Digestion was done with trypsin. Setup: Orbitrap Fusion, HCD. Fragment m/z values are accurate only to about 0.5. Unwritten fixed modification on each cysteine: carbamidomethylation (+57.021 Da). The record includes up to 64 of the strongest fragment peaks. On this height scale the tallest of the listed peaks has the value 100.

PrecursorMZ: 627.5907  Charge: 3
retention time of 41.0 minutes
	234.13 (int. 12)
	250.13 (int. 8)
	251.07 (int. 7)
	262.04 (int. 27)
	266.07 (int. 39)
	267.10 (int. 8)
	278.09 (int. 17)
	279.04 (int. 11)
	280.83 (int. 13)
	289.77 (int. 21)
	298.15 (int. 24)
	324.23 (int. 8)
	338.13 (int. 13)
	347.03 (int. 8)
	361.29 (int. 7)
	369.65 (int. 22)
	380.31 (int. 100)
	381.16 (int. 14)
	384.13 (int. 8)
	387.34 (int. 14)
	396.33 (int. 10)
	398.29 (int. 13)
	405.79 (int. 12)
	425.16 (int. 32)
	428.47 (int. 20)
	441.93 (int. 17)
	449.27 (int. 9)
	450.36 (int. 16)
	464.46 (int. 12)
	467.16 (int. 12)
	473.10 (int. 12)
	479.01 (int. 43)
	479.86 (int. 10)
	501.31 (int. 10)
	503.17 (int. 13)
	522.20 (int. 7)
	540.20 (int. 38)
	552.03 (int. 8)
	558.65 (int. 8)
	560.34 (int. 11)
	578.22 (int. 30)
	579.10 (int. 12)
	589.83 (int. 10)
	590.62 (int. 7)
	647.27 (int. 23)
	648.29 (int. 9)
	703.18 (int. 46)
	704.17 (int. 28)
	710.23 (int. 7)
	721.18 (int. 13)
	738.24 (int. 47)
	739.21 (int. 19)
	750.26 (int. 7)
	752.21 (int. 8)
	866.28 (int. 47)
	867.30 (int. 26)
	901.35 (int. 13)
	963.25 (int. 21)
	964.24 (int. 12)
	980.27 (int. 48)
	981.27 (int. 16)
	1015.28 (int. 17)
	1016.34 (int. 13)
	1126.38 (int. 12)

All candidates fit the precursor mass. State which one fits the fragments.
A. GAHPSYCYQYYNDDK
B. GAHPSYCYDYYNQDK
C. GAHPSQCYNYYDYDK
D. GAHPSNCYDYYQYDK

Option C. The counts of b and y ions that match are 5 for A, 5 for B, 15 for C and 6 for D.

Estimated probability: 99%
Peak identities: 262.04 [y2] | 425.16 [y3] | 540.20 [y4] | 703.18 [y5] | 866.28 [y6] | 980.27 [y7] | 266.07 [b3] | 578.22 [b6] | 289.77 [b6++] | 738.24 [b7] | 369.65 [b7++] | 901.35 [b8] | 1015.28 [b9] | 589.83 [b10++] | 522.20 [y4-H2O] | 1126.38 [y8-NH3] | 710.23 [a7] | 579.10 [b6 iso1] | 739.21 [b7 iso1] | 867.30 [y6 iso1] | 981.27 [y7 iso1] | 1016.34 [b9 iso1]